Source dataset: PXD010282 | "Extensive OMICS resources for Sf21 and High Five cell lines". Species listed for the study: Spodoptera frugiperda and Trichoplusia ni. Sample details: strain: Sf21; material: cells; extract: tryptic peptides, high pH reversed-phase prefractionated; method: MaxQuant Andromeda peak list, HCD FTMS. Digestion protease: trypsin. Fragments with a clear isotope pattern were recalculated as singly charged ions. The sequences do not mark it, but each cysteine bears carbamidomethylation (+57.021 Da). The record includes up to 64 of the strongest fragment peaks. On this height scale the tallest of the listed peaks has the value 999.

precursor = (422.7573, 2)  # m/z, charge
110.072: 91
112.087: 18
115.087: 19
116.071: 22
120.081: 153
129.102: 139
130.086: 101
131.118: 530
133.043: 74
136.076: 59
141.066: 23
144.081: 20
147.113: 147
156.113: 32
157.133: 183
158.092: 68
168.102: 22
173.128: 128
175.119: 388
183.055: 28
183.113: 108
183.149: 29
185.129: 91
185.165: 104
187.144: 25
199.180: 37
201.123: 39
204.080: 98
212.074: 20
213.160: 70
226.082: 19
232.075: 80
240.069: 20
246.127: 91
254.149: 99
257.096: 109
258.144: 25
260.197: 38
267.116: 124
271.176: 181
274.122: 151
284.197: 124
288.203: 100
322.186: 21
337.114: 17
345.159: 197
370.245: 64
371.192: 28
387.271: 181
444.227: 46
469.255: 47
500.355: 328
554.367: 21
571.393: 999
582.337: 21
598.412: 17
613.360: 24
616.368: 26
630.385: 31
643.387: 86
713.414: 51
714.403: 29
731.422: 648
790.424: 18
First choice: LCALVIR
Certainty: 99%
Lower-ranked matches: none
PTMs: only the fixed ones
Formula: C37H69N11O9S
Error: +0.0 ppm
Explained intensity: 63%
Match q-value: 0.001
Residues whose order the peaks leave open: none
Marked peaks: [(112.09, "immonium R-NH3"), (133.04, "immonium C(cam)"), (157.13, "int(AL-CO)"), (158.09, "y1-NH3"), (175.12, "y1"), (185.13, "int(AL)"), (185.17, "int(LV-CO)"), (204.08, "int(CA-CO)"), (213.16, "int(LV)"), (232.08, "int(CA)"), (246.13, "a2"), (271.18, "y2-NH3"), (274.12, "b2"), (284.20, "int(ALV)"), (288.20, "y2"), (345.16, "b3"), (370.25, "y3-NH3"), (387.27, "y3"), (444.23, "int(CALV)"), (500.36, "y4"), (554.37, "y5-NH3"), (571.39, "y5"), (714.40, "y6-NH3"), (731.42, "y6")]